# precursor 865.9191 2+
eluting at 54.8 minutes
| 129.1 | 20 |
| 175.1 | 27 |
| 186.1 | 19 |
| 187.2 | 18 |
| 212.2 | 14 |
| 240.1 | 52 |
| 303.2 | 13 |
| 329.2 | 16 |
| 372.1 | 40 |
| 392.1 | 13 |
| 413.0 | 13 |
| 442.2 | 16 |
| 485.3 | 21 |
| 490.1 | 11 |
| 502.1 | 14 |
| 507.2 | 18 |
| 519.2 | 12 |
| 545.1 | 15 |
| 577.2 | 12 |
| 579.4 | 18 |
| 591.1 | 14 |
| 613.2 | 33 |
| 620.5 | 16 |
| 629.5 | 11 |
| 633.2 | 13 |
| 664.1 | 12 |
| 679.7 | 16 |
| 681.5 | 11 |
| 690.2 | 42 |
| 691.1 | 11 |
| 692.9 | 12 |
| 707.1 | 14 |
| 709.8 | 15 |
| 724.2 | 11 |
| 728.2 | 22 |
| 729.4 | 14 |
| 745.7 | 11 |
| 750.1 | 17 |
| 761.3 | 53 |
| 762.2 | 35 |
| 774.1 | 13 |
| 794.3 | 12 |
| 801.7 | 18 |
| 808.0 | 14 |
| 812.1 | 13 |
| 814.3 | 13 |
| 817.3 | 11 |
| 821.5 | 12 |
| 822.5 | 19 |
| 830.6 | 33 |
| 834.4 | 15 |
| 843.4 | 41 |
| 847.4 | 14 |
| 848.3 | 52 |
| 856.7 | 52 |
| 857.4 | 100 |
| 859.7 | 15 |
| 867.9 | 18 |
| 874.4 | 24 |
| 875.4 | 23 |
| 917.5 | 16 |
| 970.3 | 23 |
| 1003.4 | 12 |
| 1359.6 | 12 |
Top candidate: (+57.02)-AKDLQDELAGNSEQR (uncertain, 60%); AK(+57.02)DLQDELAGNSEQR (outside chance, 25%)
Too few site-determining ions to place the modification firmly.
Neutral mass: 1729.824 Da
Ions assigned for the leading candidate:
| 129.1 | 20 | b1
| 175.1 | 27 | y1
| 186.1 | 19 | n/a
| 187.2 | 18 | n/a
| 212.2 | 14 | n/a
| 240.1 | 52 | b2-NH3
| 303.2 | 13 | y2
| 329.2 | 16 | n/a
| 372.1 | 40 | b3
| 392.1 | 13 | n/a
| 413.0 | 13 | n/a
| 442.2 | 16 | n/a
| 485.3 | 21 | b4
| 490.1 | 11 | n/a
| 502.1 | 14 | y4-NH3 or y9++
| 507.2 | 18 | n/a
| 519.2 | 12 | y4
| 545.1 | 15 | n/a
| 577.2 | 12 | n/a
| 579.4 | 18 | n/a
| 591.1 | 14 | n/a
| 613.2 | 33 | b5
| 620.5 | 16 | n/a
| 629.5 | 11 | n/a
| 633.2 | 13 | y5
| 664.1 | 12 | n/a
| 679.7 | 16 | n/a
| 681.5 | 11 | n/a
| 690.2 | 42 | y6
| 691.1 | 11 | y6 iso1
| 692.9 | 12 | n/a
| 707.1 | 14 | n/a
| 709.8 | 15 | n/a
| 724.2 | 11 | n/a
| 728.2 | 22 | b6
| 729.4 | 14 | n/a
| 745.7 | 11 | n/a
| 750.1 | 17 | n/a
| 761.3 | 53 | y7
| 762.2 | 35 | n/a
| 774.1 | 13 | n/a
| 794.3 | 12 | n/a
| 801.7 | 18 | n/a
| 808.0 | 14 | n/a
| 812.1 | 13 | n/a
| 814.3 | 13 | n/a
| 817.3 | 11 | n/a
| 821.5 | 12 | n/a
| 822.5 | 19 | n/a
| 830.6 | 33 | n/a
| 834.4 | 15 | n/a
| 843.4 | 41 | n/a
| 847.4 | 14 | n/a
| 848.3 | 52 | n/a
| 856.7 | 52 | p-H2O++
| 857.4 | 100 | n/a
| 859.7 | 15 | n/a
| 867.9 | 18 | n/a
| 874.4 | 24 | y8
| 875.4 | 23 | n/a
| 917.5 | 16 | n/a
| 970.3 | 23 | b8
| 1003.4 | 12 | y9
| 1359.6 | 12 | y12

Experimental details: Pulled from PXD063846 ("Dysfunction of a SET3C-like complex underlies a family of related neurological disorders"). This sample is of Mus musculus origin. Recorded for this sample: material: cells; treatment: bait: wild-type EGFP-ANKRD11. The peptides result from digestion with trypsin. Frag. method: HCD. Fragment m/z values are accurate only to about 0.5.